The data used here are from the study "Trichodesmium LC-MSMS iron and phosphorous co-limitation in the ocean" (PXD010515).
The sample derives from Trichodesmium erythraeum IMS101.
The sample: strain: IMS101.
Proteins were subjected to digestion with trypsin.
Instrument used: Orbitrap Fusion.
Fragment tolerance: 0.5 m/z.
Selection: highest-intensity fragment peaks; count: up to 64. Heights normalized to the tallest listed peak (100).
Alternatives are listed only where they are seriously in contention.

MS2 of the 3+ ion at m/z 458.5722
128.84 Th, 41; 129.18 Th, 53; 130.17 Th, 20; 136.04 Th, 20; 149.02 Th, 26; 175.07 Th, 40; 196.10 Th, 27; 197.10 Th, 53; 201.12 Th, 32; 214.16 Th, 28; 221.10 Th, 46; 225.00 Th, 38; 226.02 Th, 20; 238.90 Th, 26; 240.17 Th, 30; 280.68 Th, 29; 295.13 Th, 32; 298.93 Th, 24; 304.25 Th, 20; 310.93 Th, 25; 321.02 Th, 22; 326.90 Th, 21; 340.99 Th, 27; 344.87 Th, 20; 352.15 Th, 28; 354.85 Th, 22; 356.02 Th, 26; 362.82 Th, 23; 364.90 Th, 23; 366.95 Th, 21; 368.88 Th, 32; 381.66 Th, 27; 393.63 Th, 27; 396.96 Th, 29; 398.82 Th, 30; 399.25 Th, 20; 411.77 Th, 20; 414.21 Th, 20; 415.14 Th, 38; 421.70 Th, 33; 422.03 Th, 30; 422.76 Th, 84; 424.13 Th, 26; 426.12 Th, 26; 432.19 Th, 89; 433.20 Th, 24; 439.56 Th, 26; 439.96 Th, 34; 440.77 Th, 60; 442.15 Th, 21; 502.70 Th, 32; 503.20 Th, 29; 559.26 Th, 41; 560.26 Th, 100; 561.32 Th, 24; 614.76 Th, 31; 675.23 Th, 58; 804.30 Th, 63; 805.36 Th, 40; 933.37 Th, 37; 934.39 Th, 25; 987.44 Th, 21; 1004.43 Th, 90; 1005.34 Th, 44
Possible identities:
  KQIAEEDKQER - 0.99
Matched intensity: 45%; Cleavages seen: 9 of 10; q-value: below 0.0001; Protein: Uncharacterized protein (Tery_0600, Q118N0); Location: 601-611; Organism: Trichodesmium erythraeum; Order not fixed by the main ion series: K1-Q2
Matched peaks:
  129.18 b2^2
  175.07 y1
  221.10 b4^2
  240.17 b2-NH3
  280.68 y4^2
  304.25 y2
  352.15 b3-H2O
  393.63 y6-H2O^2
  414.21 y3-H2O
  432.19 y3
  433.20 y3 M+1
  502.70 y8^2
  559.26 y9^2
  560.26 y4
  561.32 y4 M+1
  675.23 y5
  804.30 y6
  805.36 y6 M+1
  933.37 y7
  934.39 y7 M+1
  987.44 y8-NH3
  1004.43 y8
  1005.34 y8 M+1